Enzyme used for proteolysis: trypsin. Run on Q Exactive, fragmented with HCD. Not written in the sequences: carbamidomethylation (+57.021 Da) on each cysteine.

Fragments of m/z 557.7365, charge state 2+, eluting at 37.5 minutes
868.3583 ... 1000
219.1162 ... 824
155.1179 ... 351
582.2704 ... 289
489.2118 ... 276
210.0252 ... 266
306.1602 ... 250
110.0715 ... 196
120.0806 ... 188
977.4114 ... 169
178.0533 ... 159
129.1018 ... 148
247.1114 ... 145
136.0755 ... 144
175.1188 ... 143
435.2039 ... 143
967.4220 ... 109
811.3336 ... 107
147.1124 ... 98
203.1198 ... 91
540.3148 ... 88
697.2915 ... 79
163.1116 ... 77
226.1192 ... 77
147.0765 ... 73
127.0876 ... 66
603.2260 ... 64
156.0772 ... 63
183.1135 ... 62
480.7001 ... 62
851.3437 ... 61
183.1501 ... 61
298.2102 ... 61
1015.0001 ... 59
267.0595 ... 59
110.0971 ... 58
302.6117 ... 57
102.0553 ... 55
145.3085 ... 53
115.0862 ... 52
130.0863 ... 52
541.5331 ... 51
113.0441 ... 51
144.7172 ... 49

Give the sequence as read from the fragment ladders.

Precursor m/z 557.7365 at 2+ works out to 1113.458 Da neutral mass.

y fragments, read from the C-terminus, starting with one water and one proton (19.018):
y1 175.1188: +156.1010 = R
y2 306.1602: +131.0414 = M
y3 435.2039: +129.0437 = E
y4 582.2704: +147.0665 = F
y5 697.2915: +115.0211 = D
y6 811.3336: +114.0421 = N
y7 868.3583: +57.0247 = G
y8 967.4220: +99.0637 = V
Step from the final y ion to the whole peptide (MH+): 147.04 = M(+15.99)

Peptide: M(+15.99)VGNDFEMR | calculated mass: 1113.458 Da.

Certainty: 0.99
Assignments: 175.12 y1, 306.16 y2, 435.20 y3, 582.27 y4, 697.29 y5, 811.33 y6, 868.36 y7, 967.42 y8, 247.11 b2, 851.34 y7-NH3, 183.11 b2-CH4SO, 219.12 a2, 102.06 imm. E, 120.08 imm. F